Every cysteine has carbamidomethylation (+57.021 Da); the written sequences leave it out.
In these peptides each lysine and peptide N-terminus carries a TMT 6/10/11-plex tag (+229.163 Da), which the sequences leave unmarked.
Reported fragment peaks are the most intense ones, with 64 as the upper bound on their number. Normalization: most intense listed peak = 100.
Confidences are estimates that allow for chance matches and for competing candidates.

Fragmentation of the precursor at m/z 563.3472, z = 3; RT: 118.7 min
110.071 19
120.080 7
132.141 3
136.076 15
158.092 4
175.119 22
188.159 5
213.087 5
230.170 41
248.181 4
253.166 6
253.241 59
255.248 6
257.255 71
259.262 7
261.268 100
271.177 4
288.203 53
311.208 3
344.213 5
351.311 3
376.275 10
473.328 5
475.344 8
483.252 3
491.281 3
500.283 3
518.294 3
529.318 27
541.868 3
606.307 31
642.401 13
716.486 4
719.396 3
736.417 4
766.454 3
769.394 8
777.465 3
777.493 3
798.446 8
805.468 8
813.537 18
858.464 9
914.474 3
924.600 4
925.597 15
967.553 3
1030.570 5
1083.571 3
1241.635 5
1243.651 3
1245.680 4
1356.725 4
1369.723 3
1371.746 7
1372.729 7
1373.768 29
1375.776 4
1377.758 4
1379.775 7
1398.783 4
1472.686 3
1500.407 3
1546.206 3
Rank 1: NFDLRPGAIVK
Confidence: 90%
PTMs: only the fixed ones
Theoretical neutral mass: 1687.0187 Da
Matched intensity: 19%
Backbone bonds with an ion: 8 of 10
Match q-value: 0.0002
Protein match: S-adenosylmethionine synthase (MGAL_10B001377, A0A8B6BFG4)
Organism: Mytilus galloprovincialis
Observed mass: 1687.020 Da
Residues the ladder does not order: G7-I9
Fragment matches: 120.080 -> imm. F | 230.170 -> whole tag | 344.213 -> b(1) | 376.275 -> y(1) | 475.344 -> y(2) | 491.281 -> b(2) | 541.868 -> y(8)^2+ | 606.307 -> b(3) | 716.486 -> y(5) | 719.396 -> b(4) | 813.537 -> y(6) | 858.464 -> b(5)-NH3 | 1083.571 -> b(8)-NH3

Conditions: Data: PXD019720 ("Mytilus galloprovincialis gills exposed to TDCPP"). This sample is of Mytilus galloprovincialis origin. The sample: run type: fraction series; material: gills; mixed conditions: control, solvent control (acetone) and TDCPP 10 µg/L at 7 and 28 days; extract: high pH reversed-phase peptide fraction; fraction: fraction 7. Protein digestion was performed with trypsin. Measured on LTQ Orbitrap Elite.